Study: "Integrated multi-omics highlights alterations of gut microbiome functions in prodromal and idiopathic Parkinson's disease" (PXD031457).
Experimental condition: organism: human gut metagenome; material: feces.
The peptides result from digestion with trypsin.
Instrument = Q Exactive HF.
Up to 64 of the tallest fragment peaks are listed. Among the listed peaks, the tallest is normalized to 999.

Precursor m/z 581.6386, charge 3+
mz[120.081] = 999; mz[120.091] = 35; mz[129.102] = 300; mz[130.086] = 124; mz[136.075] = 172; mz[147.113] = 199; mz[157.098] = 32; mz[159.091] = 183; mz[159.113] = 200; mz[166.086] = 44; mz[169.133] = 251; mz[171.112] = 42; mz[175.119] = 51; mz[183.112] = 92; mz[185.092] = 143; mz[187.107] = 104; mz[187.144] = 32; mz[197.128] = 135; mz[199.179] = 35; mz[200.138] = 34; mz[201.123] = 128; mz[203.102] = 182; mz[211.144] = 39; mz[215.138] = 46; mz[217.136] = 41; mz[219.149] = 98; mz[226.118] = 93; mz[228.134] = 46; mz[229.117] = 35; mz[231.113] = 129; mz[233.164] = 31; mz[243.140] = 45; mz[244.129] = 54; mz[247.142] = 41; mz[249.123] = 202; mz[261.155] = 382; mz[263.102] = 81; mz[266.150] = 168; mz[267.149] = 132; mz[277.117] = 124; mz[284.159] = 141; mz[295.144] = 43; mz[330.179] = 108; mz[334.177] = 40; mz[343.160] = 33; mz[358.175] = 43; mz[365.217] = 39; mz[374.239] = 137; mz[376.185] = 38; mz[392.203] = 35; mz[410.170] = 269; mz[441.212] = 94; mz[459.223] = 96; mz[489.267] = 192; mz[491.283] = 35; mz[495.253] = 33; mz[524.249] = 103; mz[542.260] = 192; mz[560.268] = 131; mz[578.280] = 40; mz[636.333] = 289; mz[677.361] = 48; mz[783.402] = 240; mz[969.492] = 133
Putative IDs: {"EFVTTPVSVFFDINK": 0.99}
PTMs: none | Monoisotopic mass: 1741.8927 Da | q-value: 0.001 | Measured neutral mass: 1741.894 Da | Order not shown by the fragments: E1-F2, P6-V7, S8-V9
Annotation: immonium F at 120.081; y1-H2O at 129.102; y1-NH3 at 130.086; y1 at 147.113; int VS-CO at 159.113; int PV-CO at 169.133; int VT-H2O at 183.112; int TT-H2O at 185.092; int VS at 187.107; int PV at 197.128; int IN-CO at 200.138; int VT at 201.123; int TT at 203.102; int FV-CO at 219.149; int IN at 228.134; int DI at 229.117; y2-NH3 at 244.129; int FV at 247.142; a2 at 249.123; y2 at 261.155; int FD at 263.102; int PVS-H2O at 266.150; int FF-CO at 267.149; b2 at 277.117; int PVS at 284.159; int FF at 295.144; int SVF at 334.177; int DIN at 343.160; b3-H2O at 358.175; y3 at 374.239; b3 at 376.185; y6++ at 392.203; int FFD at 410.170; b4-H2O at 459.223; y4 at 489.267; b5-H2O at 560.268; b5 at 578.280; y5 at 636.333; int PVSVFF at 677.361; y6 at 783.402; y8 at 969.492